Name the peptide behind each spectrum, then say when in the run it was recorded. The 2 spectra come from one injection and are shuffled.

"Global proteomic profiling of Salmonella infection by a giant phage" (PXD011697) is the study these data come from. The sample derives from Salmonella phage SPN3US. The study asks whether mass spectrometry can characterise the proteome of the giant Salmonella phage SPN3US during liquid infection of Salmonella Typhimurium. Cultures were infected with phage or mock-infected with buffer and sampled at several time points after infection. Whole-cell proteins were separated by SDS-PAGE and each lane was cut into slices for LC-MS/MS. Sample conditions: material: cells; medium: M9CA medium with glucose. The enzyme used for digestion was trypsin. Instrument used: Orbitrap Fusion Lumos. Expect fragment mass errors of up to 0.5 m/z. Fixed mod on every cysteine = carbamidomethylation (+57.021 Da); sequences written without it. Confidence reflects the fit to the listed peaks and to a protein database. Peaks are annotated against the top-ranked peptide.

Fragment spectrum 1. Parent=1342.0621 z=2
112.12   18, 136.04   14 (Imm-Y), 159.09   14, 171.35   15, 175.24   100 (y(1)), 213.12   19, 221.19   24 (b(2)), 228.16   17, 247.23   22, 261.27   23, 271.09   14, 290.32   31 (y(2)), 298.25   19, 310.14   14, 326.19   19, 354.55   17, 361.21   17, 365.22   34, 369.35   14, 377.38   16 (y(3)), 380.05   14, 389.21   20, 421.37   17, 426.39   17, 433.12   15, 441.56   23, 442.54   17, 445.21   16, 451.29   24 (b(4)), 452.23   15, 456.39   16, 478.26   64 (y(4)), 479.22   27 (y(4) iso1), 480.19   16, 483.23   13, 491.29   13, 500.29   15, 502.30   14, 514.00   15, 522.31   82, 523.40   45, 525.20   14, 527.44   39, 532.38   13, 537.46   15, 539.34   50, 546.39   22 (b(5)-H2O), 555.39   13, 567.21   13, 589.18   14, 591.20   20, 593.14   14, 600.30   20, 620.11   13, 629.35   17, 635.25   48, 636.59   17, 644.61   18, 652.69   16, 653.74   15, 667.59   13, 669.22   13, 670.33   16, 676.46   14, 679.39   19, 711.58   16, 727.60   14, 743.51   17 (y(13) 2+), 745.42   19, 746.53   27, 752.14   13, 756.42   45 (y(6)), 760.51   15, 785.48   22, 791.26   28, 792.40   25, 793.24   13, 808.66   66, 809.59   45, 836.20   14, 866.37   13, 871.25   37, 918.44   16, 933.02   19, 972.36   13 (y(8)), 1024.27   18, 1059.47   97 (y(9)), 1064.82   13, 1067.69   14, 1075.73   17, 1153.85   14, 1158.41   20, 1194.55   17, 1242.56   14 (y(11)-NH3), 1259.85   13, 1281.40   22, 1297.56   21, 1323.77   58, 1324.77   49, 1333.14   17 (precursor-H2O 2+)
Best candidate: GYETIM[Oxidation]VNCNPETVSTDYDTSDR [high, 99%]
Recorded at 63.3 min

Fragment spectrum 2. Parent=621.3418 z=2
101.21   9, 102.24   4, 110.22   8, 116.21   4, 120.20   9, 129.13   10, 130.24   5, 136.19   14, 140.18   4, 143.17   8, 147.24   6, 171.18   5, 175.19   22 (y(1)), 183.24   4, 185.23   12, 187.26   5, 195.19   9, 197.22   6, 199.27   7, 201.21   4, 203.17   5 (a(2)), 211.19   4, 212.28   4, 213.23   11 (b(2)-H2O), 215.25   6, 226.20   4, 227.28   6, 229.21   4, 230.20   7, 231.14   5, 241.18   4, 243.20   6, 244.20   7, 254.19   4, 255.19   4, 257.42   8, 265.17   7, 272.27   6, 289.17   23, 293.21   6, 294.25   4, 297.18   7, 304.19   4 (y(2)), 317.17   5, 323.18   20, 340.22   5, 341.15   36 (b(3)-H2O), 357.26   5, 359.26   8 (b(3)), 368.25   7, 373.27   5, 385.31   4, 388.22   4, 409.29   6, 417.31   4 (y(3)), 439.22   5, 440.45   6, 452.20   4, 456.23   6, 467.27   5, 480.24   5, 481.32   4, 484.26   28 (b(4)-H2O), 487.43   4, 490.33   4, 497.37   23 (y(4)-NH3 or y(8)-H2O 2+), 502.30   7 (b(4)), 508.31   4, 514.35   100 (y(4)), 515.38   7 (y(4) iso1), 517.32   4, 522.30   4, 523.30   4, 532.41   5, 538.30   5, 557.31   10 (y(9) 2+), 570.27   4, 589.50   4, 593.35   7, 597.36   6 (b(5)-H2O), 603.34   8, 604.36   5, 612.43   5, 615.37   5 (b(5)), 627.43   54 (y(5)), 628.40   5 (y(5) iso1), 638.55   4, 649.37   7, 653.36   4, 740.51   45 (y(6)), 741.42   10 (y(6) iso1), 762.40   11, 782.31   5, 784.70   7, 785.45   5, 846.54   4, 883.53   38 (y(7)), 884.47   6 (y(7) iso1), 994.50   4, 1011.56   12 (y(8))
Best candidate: ETQE[Methyl]LLPIER [fairly high, 90%]
Recorded at 61.3 min